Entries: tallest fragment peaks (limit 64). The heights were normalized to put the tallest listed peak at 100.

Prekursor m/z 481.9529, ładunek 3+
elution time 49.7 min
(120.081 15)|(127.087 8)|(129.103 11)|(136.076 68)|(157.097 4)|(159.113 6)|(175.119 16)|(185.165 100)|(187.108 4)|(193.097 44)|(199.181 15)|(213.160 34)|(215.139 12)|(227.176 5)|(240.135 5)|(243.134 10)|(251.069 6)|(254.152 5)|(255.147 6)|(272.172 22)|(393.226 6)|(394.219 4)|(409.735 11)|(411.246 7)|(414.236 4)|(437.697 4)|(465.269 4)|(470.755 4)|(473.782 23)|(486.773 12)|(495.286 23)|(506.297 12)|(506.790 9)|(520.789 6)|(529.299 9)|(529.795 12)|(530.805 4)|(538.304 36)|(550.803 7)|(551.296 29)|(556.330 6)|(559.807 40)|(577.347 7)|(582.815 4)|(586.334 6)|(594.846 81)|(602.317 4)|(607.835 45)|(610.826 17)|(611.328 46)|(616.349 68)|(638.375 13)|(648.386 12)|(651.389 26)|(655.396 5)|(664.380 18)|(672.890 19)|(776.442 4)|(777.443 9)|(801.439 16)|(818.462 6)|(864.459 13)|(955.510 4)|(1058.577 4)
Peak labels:
* 185.17 = a2
* 616.35 = y9++
* 136.08 = Y immonium
* 607.84 = y9-NH3++
* 559.81 = y8++
* 213.16 = b2
* 551.30 = y8-NH3++
* 495.29 = y7++
* 272.17 = y2
* 672.89 = y10++
* 664.38 = y10-NH3++
* 175.12 = y1
* 801.44 = y6-NH3
* 199.18 = internal-LI-CO
* 638.38 = y5-NH3
* 215.14 = internal-IE-CO
* 486.77 = y7-NH3++
* 409.74 = y6++
* 243.13 = internal-IE
* 411.25 = y3-NH3
* 550.80 = y8-H2O++
* 255.15 = y2-NH3
* 818.46 = y6
* 556.33 = y4
* 227.18 = internal-LI
* 655.40 = y5
* 414.24 = internal-IEK[Carbamyl]
Hits:
1) VLIEK[Carbamyl]YVQRPR	0.90
Elemental formula: C65H110N20O17 | Monoisotopic mass: 1442.8358 Da | Error: +0.8 ppm | Bond coverage: 9 of 10 | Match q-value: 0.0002 | Protein match: 3-methylcrotonyl CoA carboxylase (PTSG_07327, F2UJ36) | Protein positions: 154-164 | Order not fixed by the main ion series: Q8-R9

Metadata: Proteolytic enzyme: trypsin.